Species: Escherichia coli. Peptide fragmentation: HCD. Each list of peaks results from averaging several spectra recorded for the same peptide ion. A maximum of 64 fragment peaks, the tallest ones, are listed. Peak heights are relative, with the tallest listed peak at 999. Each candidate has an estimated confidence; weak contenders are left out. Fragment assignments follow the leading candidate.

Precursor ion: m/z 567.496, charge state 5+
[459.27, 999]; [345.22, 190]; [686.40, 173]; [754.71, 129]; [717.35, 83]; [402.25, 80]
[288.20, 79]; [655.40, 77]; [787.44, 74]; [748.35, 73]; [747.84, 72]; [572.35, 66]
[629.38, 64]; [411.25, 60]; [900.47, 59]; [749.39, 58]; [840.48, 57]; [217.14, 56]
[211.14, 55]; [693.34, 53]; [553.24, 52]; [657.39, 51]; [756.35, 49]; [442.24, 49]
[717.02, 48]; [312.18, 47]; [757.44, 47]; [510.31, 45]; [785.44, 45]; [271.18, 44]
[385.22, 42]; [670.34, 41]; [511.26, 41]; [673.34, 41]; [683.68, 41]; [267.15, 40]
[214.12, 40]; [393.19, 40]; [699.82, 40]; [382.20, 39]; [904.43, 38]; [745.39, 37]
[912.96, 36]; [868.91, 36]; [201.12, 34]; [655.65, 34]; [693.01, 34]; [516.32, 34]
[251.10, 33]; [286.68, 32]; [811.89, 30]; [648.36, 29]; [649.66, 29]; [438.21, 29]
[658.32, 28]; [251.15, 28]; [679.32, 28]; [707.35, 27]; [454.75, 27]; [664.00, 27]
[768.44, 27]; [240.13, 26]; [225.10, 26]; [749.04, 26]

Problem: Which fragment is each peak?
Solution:
288.20	y2
402.25	y3
459.27	y4
572.35	y5
286.68	y5++
629.38	y6
686.40	y7
757.44	y8
214.12	b2
438.21	b4
553.24	b5
747.84	b13++
811.89	b14++
693.01	b18+++
754.71	b21+++
271.18	y2-NH3
385.22	y3-NH3
442.24	y4-NH3
211.14	internal-PI
225.10	internal-SH
693.34	b18+++ M+1
748.35	b13++ M+1

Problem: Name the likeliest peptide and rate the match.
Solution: VNSHN[+0.9840]GEELRGYHKPIMLAGGIGNIR (prob. 98%)

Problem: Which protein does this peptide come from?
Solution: Phosphoribosylformylglycinamidine synthase (purL, P15254), residues 396 to 421.